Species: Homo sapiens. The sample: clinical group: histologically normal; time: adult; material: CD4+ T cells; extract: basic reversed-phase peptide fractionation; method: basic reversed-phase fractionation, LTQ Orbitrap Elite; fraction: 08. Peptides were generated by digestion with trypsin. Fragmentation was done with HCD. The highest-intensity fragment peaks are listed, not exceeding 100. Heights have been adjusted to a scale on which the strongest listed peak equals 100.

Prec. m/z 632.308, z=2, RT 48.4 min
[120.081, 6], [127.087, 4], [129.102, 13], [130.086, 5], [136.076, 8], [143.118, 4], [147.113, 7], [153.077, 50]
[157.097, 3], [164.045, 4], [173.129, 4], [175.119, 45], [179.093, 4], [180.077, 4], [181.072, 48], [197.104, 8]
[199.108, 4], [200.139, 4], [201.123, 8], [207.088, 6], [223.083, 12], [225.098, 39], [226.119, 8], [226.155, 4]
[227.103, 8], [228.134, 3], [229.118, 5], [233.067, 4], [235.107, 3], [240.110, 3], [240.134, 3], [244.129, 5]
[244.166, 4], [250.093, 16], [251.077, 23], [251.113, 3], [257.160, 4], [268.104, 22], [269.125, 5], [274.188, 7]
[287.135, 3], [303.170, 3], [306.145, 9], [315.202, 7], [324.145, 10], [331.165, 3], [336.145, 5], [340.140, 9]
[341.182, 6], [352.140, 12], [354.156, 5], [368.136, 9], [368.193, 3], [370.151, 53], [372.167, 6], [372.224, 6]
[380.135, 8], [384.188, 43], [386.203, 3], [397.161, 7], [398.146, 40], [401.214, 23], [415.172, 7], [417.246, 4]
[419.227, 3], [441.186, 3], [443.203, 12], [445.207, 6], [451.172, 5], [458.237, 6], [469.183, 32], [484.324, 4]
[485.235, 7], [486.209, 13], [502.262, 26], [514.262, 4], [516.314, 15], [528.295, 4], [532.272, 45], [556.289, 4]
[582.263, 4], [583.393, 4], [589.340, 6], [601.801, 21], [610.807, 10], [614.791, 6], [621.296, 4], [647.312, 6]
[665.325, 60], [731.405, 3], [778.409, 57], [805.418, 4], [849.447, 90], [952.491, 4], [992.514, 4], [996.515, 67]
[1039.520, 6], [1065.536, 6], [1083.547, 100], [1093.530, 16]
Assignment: [Carbamyl]-HSFALYTPER - almost certain, 99%
Modified residues: carbamylation on the N-terminus | Formula: C57H82N16O17 | Calculated monoisotopic mass: 1262.6044 Da | Share of listed intensity explained: 54% | Cleavages seen: 8 of 9 | Protein: Tectonin beta-propeller repeat-containing protein 1 (TECPR1, Q7Z6L1)
Marked peaks: y1 at 175.119 | y3 at 401.214 | y4 at 502.262 | y5 at 665.325 | y6 at 778.409 | y7 at 849.447 | y8 at 996.515 | y9 at 1083.547 | b1 at 181.072 | b2 at 268.104 | b3 at 415.172 | b4 at 486.209 | y2-NH3 at 287.135 | y3-NH3 at 384.188 | y4-NH3 at 485.235 | y5-H2O at 647.312 | y9-H2O at 1065.536 | b2-H2O at 250.093 | b3-H2O at 397.161 | a1 at 153.077 | a2 at 240.110 | internal TP at 199.108 | internal PE at 227.103 | internal SF at 235.107 | internal SFA at 306.145 | internal SFAL at 419.227 | Imm-F at 120.081 | Imm-Y at 136.076